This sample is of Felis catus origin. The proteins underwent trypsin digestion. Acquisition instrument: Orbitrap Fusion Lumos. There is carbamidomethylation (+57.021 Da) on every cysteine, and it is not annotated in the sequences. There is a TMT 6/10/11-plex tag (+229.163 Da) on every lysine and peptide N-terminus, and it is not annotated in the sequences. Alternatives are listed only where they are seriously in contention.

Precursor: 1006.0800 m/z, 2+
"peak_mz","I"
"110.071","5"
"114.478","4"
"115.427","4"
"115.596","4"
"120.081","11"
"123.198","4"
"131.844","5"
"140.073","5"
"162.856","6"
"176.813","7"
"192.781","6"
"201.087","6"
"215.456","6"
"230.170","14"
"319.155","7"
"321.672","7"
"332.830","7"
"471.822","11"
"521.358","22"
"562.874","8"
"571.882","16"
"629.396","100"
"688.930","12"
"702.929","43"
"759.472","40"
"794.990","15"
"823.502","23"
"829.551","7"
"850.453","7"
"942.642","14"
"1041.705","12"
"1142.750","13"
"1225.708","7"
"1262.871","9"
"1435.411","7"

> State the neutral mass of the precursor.
Take the m/z, subtract 1.00728, multiply what remains by 2, and you get 2010.145 Da.

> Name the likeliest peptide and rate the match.
* LKEIVTN(deam)FLAGFEA (0.99)

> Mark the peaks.
  120.081 Imm-F
  201.087 y2-H2O
  230.170 tag ion
  629.396 b7 2+
  702.929 b8 2+
  759.472 b9 2+
  794.990 b10 2+
  823.502 b11 2+
  829.551 b3
  942.642 b4
  1041.705 b5
  1142.750 b6